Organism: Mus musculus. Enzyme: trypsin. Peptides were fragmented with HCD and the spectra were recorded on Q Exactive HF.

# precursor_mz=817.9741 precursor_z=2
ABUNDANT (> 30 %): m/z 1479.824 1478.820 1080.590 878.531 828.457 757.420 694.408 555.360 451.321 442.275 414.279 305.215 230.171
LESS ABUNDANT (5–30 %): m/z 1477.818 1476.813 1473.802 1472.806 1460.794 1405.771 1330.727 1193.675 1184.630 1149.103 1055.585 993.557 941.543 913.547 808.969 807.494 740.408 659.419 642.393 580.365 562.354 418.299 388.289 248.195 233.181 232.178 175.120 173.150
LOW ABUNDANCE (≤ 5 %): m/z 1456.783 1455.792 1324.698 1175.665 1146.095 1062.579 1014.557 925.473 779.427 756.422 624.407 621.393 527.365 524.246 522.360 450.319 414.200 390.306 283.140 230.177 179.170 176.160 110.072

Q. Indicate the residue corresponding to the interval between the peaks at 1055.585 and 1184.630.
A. A residue mass of 129.043, that of glutamate (E), matches the observed gap of 129.045.

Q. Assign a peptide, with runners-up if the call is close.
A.
1. (+304.21)-HLSDAINEK(+304.21) (confidence 99%)

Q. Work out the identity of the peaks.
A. 110.072 (H immonium), 305.215 (intact tag), 414.200 (internal-DAIN), 414.279 (a(1)), 442.275 (b(1)), 451.321 (y(1)), 527.365 (a(2)), 555.360 (b(2)), 562.354 (y(2)-H2O), 580.365 (y(2)), 642.393 (b(3)), 694.408 (y(3)), 757.420 (b(4)), 807.494 (y(4)), 808.969 (prec-H2O++), 828.457 (b(5)), 878.531 (y(5)), 913.547 (a(6)), 941.543 (b(6)), 993.557 (y(6)), 1055.585 (b(7)), 1062.579 (y(7)-H2O), 1080.590 (y(7)), 1175.665 (y(8)-H2O), 1184.630 (b(8)), 1193.675 (y(8))

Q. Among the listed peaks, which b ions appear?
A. b1, b2, b3, b4, b5, b6, b7 and b8.